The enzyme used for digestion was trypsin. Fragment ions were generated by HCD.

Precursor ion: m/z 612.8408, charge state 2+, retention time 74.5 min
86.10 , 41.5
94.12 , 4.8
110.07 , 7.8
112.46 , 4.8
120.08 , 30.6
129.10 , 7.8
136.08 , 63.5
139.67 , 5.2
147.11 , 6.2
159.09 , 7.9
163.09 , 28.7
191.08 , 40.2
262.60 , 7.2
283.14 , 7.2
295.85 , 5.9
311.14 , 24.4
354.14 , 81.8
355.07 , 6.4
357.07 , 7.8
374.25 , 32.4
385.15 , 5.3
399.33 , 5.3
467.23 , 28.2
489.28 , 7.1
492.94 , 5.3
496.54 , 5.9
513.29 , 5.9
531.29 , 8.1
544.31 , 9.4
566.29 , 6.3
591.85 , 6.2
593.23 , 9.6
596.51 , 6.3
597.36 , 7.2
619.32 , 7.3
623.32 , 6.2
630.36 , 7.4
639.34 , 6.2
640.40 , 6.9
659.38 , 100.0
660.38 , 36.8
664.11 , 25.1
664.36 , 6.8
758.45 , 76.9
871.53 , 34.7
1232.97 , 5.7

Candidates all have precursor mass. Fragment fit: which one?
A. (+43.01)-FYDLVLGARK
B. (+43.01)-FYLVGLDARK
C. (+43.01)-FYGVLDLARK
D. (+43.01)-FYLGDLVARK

The answer is B.

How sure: high, 99%
Fragment matches: 659.38 y6; 354.14 b2; 758.45 y7; 136.08 immonium Y; 86.10 immonium L/I; 191.08 b1; 871.53 y8; 374.25 y3; 120.08 immonium F; 163.09 a1; 467.23 b3; 129.10 y1-18; 489.28 y4; 147.11 y1; 623.32 b5